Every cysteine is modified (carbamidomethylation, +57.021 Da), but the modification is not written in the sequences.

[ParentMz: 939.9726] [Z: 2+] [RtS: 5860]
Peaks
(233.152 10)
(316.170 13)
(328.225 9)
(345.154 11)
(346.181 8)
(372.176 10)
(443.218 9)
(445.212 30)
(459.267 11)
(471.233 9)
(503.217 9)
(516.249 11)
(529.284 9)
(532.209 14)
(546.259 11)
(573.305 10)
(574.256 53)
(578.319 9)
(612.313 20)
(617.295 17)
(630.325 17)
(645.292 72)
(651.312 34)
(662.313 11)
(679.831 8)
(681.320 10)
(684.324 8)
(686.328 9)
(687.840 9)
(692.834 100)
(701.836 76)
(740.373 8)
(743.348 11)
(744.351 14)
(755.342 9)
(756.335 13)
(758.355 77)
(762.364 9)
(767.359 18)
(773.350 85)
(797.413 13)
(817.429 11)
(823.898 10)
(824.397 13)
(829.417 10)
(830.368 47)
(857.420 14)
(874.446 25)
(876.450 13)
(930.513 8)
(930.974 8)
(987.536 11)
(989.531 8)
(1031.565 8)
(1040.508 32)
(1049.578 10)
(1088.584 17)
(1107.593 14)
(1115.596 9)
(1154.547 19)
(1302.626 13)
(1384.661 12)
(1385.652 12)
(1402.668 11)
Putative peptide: AMLEEAQGPINFTMLLT, 99%
Mods: none
Calculated mass: 1877.9267 Da
Matched intensity: 45%
Bond coverage: 11 of 16
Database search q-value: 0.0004
Stretches of unproven order: A1-L3, P9-I10, M14-L15, L16-T17
Interpreted peaks:
m/z 773.350: b7
m/z 645.292: b6
m/z 574.256: b5
m/z 830.368: b8
m/z 1040.508: b10
m/z 445.212: b4
m/z 1154.547: b11
m/z 617.295: a6
m/z 1088.584: y10-H2O
m/z 756.335: b7-NH3
m/z 316.170: b3
m/z 1385.652: b13-NH3
m/z 1384.661: b13-H2O
m/z 1402.668: b13
m/z 459.267: y4-H2O
m/z 546.259: a5
m/z 372.176: int(LEE)
m/z 233.152: y2
m/z 1049.578: y9
m/z 573.305: int(PINFT)
m/z 503.217: int(MLEE)
m/z 578.319: y5
m/z 755.342: b7-H2O
m/z 328.225: y3-H2O
m/z 1031.565: y9-H2O
m/z 930.974: parent-H2O^2
m/z 346.181: int(TML)

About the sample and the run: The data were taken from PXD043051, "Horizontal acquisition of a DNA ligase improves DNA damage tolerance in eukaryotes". Taxon: Adineta vaga. Sample conditions: material: whole animal soluble protein extract. Enzyme: trypsin. Spectra were acquired on timsTOF Pro.